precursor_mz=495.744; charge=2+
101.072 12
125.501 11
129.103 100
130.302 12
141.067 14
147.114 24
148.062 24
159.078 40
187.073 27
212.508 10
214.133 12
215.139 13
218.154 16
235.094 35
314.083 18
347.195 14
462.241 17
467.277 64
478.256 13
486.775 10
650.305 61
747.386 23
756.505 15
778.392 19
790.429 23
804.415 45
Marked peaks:
147.114	y1+ +K
347.195	y3+ +AE
747.386	y7+
804.415	y8+ +G
187.073	b2+ +GE
129.103	y1-H2O+
159.078	a2+
Peptide call: GEGSLEAAEK (highly likely, 90%)
Modifications: none
Source protein: Ferrous iron transport protein B (DEACI_2631, A0A8S0X5V4)
Residues: 147-156
Protein's organism: Acididesulfobacillus acetoxydans
Stretches of unproven order: G1-E2, S4-A7, A8-E9

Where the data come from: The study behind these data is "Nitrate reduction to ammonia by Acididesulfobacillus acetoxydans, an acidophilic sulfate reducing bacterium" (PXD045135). Species sampled: Acididesulfobacillus acetoxydans. Sample details: strain: DSM 29876; material: cells; medium: anoxic basal medium with glycerol and yeast extract; time: mid-exponential phase; treatment: nitrate as electron acceptor (20 mM nitrate). Proteolysis was carried out with trypsin. Fragmentation by HCD; spectra measured on Orbitrap Exploris 480.